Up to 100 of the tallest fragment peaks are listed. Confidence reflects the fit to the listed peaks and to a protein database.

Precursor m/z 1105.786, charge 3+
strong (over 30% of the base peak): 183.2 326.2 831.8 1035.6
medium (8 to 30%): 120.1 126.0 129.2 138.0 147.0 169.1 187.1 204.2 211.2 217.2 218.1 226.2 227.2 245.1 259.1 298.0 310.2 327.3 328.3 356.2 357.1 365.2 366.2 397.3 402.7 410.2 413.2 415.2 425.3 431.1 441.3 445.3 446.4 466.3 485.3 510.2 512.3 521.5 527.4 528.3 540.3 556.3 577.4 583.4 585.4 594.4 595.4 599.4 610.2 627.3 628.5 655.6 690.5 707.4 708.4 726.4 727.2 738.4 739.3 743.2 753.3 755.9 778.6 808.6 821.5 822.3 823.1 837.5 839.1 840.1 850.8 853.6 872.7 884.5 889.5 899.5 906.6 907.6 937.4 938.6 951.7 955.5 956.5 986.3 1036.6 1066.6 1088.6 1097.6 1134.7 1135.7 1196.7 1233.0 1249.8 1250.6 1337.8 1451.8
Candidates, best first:
1. ES(ph)PFSS(ph)EEEEEDVPLDSDVEQALQTFAK (about even, 45%)
2. ES(ph)PFS(ph)SEEEEEDVPLDSDVEQALQTFAK (less likely, 30%)
3. ESPFS(ph)S(ph)EEEEEDVPLDSDVEQALQTFAK (less likely, 20%)
Source protein: [F-actin]-monooxygenase MICAL1 (MICAL1, Q8TDZ2)
Location: 871-898
Neutral mass: 3314.336 Da
Annotated peaks under the best match:
- y(1), 147.0
- y(2), 218.1
- y(3), 365.2
- y(3)++, 183.2
- y(4), 466.3
- y(5), 594.4
- y(6), 707.4
- y(7), 778.6
- y(8), 906.6
- y(9), 1035.6
- y(10), 1134.7
- y(11), 1249.8
- y(13), 1451.8
- y(15)++, 831.8
- y(1)-H2O, 129.2
- y(8)-NH3, 889.5
- b(5)-H2O, 610.2
- y(21)++ or b(20)-H2O++, 1196.7
- imm(F), 120.1
- y(5) iso1, 595.4
- y(8) iso1, 907.6
- y(9) iso1, 1036.6
- y(11) iso1, 1250.6

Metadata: Organism of origin: Homo sapiens. Instrument: Orbitrap Fusion Lumos. Fragments were measured at unit resolution, so match them within 0.5 m/z.